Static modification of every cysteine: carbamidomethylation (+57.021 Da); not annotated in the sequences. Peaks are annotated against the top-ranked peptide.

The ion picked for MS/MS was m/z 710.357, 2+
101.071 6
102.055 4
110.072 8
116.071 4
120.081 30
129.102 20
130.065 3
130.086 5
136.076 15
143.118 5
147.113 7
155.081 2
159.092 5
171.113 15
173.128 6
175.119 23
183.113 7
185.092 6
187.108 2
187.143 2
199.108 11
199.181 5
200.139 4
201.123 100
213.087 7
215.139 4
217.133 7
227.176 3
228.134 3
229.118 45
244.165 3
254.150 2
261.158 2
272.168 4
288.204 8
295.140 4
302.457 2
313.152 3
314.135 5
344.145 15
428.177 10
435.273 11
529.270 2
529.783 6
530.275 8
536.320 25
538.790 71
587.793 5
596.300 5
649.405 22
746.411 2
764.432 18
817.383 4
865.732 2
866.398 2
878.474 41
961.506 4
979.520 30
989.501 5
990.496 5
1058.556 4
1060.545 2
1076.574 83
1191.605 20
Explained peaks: {"175.12": "y1 +R", "288.20": "y2 +L", "435.27": "y3 +F", "536.32": "y4 +T", "649.41": "y5 +L", "764.43": "y6 +D", "878.47": "y7 +N", "979.52": "y8 +T", "1076.57": "y9 +P", "538.79": "y9^2+", "1191.61": "y10 +D", "596.30": "y10^2+", "229.12": "b2 +DL", "344.15": "b3 +D", "961.51": "y8-H2O", "1058.56": "y9-H2O", "529.78": "y9-H2O^2+", "530.28": "y9-NH3^2+", "587.79": "y10-NH3^2+", "201.12": "a2", "171.11": "PT-CO internal", "185.09": "DP-CO internal", "187.14": "LT-CO internal", "199.11": "PT internal", "213.09": "DP internal", "215.14": "LT internal", "261.16": "FL internal", "295.14": "PTN-H2O internal", "313.15": "PTN internal", "314.14": "DPT internal", "428.18": "DPTN internal", "120.08": "immonium F"}
Shortlist:
1. DLDPTNDLTFLR, 99%
Modifications: none; Source protein: Dynein light chain roadblock (100117753, A0A7M7LTS1); Position in protein: 60-71; Observed mass: 1418.699 Da; Residues the ladder does not order: D1-L2

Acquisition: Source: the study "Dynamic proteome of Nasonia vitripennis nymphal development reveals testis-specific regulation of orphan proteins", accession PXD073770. Source species: Nasonia vitripennis. Tissues crushed in liquid nitrogen, lysed in PBS with 0.1% SDS and protease inhibitors; 15 µg short-run SDS-PAGE, single band in-gel reduced, alkylated, trypsin-digested; label-free nanoLC-MS/MS on Q Exactive HF. Digestion enzyme: trypsin. Instrument = Q Exactive HF.